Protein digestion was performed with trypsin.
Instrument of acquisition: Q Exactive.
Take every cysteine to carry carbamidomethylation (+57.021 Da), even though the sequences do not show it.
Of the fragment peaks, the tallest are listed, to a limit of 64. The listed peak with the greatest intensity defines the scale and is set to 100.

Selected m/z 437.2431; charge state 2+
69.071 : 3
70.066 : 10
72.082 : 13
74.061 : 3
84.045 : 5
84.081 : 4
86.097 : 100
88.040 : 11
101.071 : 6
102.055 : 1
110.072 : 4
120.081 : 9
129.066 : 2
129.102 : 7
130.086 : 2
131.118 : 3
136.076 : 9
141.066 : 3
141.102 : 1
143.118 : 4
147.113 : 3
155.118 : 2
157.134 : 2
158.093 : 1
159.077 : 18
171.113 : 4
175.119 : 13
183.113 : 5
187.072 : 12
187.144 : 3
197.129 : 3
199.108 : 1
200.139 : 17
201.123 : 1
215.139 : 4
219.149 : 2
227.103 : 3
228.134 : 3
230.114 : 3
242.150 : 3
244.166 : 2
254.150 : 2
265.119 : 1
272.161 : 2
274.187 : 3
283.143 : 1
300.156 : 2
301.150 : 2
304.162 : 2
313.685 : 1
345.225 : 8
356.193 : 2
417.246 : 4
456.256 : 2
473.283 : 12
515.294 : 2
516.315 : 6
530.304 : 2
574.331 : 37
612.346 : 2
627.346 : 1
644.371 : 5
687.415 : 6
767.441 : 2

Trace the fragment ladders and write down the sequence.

The neutral mass is 872.472 Da for the 2+ precursor at m/z 437.2431.

Reading the y ions from the C-terminus, with water plus a proton (19.018) as the start:
y1 175.119: +156.101 = R
y2 274.187: +99.068 = V
y3 345.225: +71.038 = A
y4 473.283: +128.058 = Q
y5 574.331: +101.048 = T
y6 687.415: +113.084 = L/I
How far from the last y ion to MH+? 186.06 = maybe W, or A + D, or E + G; order not shown

b series from the N-terminal end, starting value H+ (1.007):
b? 187.072: +186.065 = maybe W, or A + D, or E + G; order not shown
b? 300.156: +113.084 = L/I

Together the steps give [186.065]LTQAVR, with each open stretch written as its mass. L stands for leucine or isoleucine, which have the same mass.

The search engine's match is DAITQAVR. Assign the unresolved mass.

- DA: calculated 186.064, observed 186.065
The whole peptide comes to 872.472 Da, against 872.472 measured.

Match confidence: 0.99
Identified fragments: y1 at 175.12; y2 at 274.19; y3 at 345.23; y4 at 473.28; y5 at 574.33; y6 at 687.42; b2 at 187.07; b3 at 300.16; y1-NH3 at 158.09; y4-NH3 at 456.26; a1 at 88.04; a2 at 159.08; a3 at 272.16; internal AV-CO at 143.12; internal AV at 171.11; internal IT-CO at 187.14; internal IT-H2O at 197.13; internal IT at 215.14; internal TQ at 230.11; internal TQA at 301.15; imm(V) at 72.08; imm(T) at 74.06; imm(Q-NH3) at 84.05; imm(L/I) at 86.10; imm(Q) at 101.07